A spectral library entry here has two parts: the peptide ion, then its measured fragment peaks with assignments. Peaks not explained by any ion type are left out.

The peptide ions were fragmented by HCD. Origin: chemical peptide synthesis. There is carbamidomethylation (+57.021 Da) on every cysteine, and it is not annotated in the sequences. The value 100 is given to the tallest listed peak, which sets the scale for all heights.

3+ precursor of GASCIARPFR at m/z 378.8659
120.081 8 imm. F
129.066 8 b2
175.119 5 y1
248.070 4 internal SC
307.168 2 y7^3
323.692 7 y5^2
336.179 2 y8^3
372.862 6 p-H2O^3
419.241 3 y3
451.737 2 y7-NH3^2
460.250 20 y7^2
494.760 2 y8-H2O^2
503.766 100 y8^2
530.282 3 y9-H2O^2
539.286 2 y9^2
629.352 4 y5-NH3
742.438 2 y6-NH3
How sure: 0.99